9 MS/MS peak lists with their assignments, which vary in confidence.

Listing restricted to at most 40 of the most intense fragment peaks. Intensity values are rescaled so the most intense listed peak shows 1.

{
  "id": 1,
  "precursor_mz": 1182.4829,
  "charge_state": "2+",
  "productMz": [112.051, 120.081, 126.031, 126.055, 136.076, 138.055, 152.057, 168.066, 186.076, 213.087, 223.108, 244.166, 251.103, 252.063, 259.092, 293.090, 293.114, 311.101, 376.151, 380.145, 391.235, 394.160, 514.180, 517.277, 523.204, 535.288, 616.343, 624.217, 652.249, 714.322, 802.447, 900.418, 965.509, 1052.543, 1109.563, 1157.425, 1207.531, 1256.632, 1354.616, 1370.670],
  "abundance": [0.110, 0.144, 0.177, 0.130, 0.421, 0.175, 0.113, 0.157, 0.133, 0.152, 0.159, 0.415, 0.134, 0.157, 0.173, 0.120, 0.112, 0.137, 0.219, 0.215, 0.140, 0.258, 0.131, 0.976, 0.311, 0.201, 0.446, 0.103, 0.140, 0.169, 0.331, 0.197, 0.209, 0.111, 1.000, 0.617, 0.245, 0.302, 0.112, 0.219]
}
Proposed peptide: [+42.0106]-TSYEEDENFGSYSVVGS[+79.9663]FPK
Assignment confidence: 99%
Other possibilities: none found
Mods: acetylation on the N-terminus and phosphorylation on S17; Monoisotopic mass: 2362.9519 Da; Backbone bonds with an ion: 9 of 19
Assignments: y2 244.17; y3 391.24; y6 714.32; y8 900.42; y11 1207.53; y12 1354.62; b3 394.16; b4 523.20; b5 652.25; b9 1157.43; y5-H3PO4 517.28; y6-H3PO4 616.34; y8-H3PO4 802.45; y9-H3PO4 965.51; y10-H3PO4 1052.54; y11-H3PO4 1109.56; y12-H3PO4 1256.63; y13-H3PO4 1370.67; b2-H2O 213.09; b3-H2O 376.15; int. SY-CO 223.11; int. SY 251.10; int. EE 259.09; int. YE 293.11; int. SYE 380.15; immonium F 120.08; immonium Y 136.08

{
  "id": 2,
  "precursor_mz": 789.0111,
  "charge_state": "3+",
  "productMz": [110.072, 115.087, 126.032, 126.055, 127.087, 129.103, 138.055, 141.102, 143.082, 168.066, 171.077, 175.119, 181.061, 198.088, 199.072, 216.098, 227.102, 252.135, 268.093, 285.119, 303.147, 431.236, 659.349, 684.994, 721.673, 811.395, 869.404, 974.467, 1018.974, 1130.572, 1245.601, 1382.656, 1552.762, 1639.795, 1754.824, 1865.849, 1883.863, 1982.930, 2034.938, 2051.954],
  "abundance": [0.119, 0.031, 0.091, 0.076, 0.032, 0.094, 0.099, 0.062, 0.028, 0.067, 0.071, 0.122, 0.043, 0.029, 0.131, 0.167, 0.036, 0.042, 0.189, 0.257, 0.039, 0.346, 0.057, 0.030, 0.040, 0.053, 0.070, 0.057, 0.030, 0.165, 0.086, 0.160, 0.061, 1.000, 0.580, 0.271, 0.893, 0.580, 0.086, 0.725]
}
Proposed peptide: SQS[+79.9663]VEDSGLHDRWEIDNAAR
Assignment confidence: 95%
Other possibilities: none found
Mods: phosphorylation on S3; Monoisotopic mass: 2364.0132 Da; Backbone bonds with an ion: 13 of 19
Assignments: y1 175.12; y4 431.24; y6 659.35; y8 974.47; y9 1130.57; y10 1245.60; y11 1382.66; y13 1552.76; y14 1639.80; y15 1754.82; y16 1883.86; y17 1982.93; b2 216.10; y14-H2O^2 811.40; y15-NH3^2 869.40; y16-H2O 1865.85; y18-H3PO4 2051.95; b2-H2O 198.09; b2-NH3 199.07; b3-H3PO4 285.12; int. AA-CO 115.09; int. AA 143.08; immonium H 110.07

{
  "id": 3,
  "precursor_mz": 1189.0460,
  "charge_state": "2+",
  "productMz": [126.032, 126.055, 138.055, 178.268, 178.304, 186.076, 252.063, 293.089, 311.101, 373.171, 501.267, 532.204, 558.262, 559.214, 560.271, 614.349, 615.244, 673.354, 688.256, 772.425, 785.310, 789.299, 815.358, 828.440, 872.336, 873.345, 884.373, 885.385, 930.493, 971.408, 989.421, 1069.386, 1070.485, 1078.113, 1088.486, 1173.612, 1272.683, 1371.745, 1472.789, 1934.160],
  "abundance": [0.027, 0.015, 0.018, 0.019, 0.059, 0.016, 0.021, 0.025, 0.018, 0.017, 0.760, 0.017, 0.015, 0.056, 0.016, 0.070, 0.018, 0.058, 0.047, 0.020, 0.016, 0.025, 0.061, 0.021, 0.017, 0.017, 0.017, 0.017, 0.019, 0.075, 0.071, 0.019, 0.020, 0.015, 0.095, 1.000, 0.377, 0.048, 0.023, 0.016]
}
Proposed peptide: S[+79.9663]SSFGEETTVVPFTDVIPGAEK
Assignment confidence: 50%
Other possibilities: SSS[+79.9663]FGEETTVVPFTDVIPGAEK, probability 20%; SS[+79.9663]SFGEETTVVPFTDVIPGAEK, probability 15%; SSSFGEET[+79.9663]TVVPFTDVIPGAEK, probability 5%
The fragments leave the site open.
Assignments for the first candidate: y5 501.27; y6 614.35; y8 828.44; y11 1173.61; y12 1272.68; y13 1371.75; y14 1472.79; int. PFTDV 560.27; int. PFTDVI 673.35

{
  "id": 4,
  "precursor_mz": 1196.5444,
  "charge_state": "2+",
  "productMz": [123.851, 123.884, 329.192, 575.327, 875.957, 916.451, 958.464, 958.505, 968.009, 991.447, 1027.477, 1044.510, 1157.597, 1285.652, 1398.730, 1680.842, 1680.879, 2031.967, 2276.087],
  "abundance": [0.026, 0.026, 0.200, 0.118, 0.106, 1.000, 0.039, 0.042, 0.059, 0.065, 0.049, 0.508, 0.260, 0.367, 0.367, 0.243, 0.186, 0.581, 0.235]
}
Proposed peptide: GDSTPSS[+79.9663]PGQIQIQPEDFVGPR
Assignment confidence: 70%
Other possibilities: GDSTPS[+79.9663]SPGQIQIQPEDFVGPR, probability 10%; GDST[+79.9663]PSSPGQIQIQPEDFVGPR, probability 5%; other, probability 15%
The fragments leave the site open.
Assignments for the first candidate: y3 329.19; y5 575.33; y8 916.45; y9 1044.51; y10 1157.60; y11 1285.65; y12 1398.73; y15 1680.88; y18 2031.97; y9-NH3 1027.48

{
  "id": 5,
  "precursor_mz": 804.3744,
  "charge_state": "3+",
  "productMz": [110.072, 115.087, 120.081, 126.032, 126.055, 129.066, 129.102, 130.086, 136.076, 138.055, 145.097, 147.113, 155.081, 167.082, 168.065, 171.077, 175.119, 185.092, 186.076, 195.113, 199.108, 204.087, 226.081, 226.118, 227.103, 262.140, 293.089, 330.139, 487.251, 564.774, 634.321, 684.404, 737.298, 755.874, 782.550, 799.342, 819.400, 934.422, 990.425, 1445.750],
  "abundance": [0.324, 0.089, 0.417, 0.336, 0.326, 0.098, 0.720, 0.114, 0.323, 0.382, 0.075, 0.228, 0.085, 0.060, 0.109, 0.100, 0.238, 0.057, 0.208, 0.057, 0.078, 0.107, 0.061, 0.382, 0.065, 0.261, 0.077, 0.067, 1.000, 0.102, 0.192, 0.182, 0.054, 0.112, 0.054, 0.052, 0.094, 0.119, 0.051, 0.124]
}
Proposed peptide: KLNTNIFDNNDSTDGQFPQDK
Assignment confidence: 90%
Other possibilities: none found
Mods: none; Monoisotopic mass: 2410.1037 Da; Backbone bonds with an ion: 7 of 20
Assignments: y1 147.11; y2 262.14; y4 487.25; y5 634.32; y7 819.40; y8 934.42; b6 684.40; y1-H2O 129.10; y1-NH3 130.09; int. NTN 330.14; immonium F 120.08

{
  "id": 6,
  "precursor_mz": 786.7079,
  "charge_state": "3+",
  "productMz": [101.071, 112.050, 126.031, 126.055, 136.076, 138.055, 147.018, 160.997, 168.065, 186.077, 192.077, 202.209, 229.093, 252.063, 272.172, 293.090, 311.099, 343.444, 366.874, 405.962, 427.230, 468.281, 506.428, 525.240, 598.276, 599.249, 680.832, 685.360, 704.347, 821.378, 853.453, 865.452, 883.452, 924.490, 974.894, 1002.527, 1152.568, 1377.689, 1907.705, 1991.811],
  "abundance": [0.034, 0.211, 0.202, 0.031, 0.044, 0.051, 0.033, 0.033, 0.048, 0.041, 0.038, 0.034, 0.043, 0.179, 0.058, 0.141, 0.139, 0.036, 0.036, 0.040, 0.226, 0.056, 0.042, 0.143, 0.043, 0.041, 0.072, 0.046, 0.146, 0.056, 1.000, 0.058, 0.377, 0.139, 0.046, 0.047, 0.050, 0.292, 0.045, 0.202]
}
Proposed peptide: S[+79.9663]STASKPEIPQNNAPANGELPR
Assignment confidence: 40%
Other possibilities: SSTAS[+79.9663]KPEIPQNNAPANGELPR, probability 25%; SS[+79.9663]TASKPEIPQNNAPANGELPR, probability 15%; SST[+79.9663]ASKPEIPQNNAPANGELPR, probability 10%
The fragments leave the site open.
Assignments for the first candidate: y2 272.17; y6 685.36; y8 853.45; y8^2 427.23; y9 924.49; y11 1152.57; y13 1377.69; y13-NH3^2 680.83; b9-H3PO4 883.45; b14-H3PO4^2 704.35; int. NN 229.09; int. KPEI 468.28; int. PQNNA 525.24; immonium Q 101.07

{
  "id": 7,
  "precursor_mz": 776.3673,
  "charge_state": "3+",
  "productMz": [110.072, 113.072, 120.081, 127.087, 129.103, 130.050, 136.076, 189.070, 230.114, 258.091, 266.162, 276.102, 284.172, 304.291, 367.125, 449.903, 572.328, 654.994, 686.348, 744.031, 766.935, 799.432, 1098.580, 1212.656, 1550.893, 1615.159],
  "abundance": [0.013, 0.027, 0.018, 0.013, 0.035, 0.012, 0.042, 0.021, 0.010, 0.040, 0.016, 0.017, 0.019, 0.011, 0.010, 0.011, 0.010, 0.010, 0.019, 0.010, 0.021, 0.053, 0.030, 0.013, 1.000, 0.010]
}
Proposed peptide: GMSVTC[+57.0215]TSEYIEAVIDTSVHK
Assignment confidence: 90%
Other possibilities: none found
Mods: carbamidomethylation on C6; Monoisotopic mass: 2326.0821 Da; Backbone bonds with an ion: 6 of 20
Assignments: y2 284.17; y6 686.35; y7 799.43; y10 1098.58; b2 189.07; b3 276.10; y1-H2O 129.10; y2-H2O 266.16; b3-H2O 258.09; immonium H 110.07; immonium Y 136.08

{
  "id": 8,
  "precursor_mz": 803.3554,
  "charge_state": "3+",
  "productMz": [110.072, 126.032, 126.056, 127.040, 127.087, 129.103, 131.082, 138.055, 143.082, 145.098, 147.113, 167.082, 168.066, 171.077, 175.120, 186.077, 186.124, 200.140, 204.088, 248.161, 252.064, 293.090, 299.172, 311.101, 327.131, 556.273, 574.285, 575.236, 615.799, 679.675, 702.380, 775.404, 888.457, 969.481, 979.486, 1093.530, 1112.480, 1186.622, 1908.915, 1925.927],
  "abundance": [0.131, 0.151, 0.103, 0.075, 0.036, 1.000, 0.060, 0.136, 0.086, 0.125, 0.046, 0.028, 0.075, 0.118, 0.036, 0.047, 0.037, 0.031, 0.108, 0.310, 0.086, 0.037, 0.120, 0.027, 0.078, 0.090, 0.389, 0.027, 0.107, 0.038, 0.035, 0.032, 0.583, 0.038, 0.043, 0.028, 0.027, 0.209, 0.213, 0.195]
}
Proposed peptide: S[+79.9663]AKS[+79.9663]STLTLEHNNYKPNDTK
Assignment confidence: 15%
Other possibilities: S[+79.9663]AKSS[+79.9663]TLTLEHNNYKPNDTK, probability 15%; SAKS[+79.9663]S[+79.9663]TLTLEHNNYKPNDTK, probability 10%; SAKS[+79.9663]STLT[+79.9663]LEHNNYKPNDTK, probability 10%; other, probability 50%
The fragments leave the site open.
Assignments for the first candidate: y1 147.11; y2 248.16; y5 574.29; y6 702.38; y8 979.49; y9 1093.53; y10^2 615.80; y1-H2O 129.10; y5-H2O 556.27; int. PND 327.13; immonium H 110.07

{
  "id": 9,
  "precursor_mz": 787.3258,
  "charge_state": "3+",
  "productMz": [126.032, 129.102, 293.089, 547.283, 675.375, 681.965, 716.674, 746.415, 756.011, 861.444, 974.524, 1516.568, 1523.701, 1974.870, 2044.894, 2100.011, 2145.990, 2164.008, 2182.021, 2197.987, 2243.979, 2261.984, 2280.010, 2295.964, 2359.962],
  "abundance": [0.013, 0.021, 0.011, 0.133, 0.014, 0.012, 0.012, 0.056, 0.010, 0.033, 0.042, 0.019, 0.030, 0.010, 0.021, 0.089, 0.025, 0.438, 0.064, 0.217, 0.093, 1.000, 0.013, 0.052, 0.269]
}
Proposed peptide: FAS[+79.9663]RQS[+79.9663]GM[+15.9949]ESELDAKPTSSR
Assignment confidence: 60%
Other possibilities: FAS[+79.9663]RQSGM[+15.9949]ES[+79.9663]ELDAKPTSSR, probability 15%; FASRQS[+79.9663]GM[+15.9949]ES[+79.9663]ELDAKPTSSR, probability 15%
The fragments leave the site open.
Assignments for the first candidate: y5 547.28; y6 675.38; y7 746.42; y8 861.44; y9 974.52; y14 1523.70; y17 1974.87; b13-H3PO4 1516.57; prec 2359.96

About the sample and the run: Derived from Exaiptasia diaphana. enzyme=trypsin. Charge deconvolution was applied to those fragments whose charge was readable.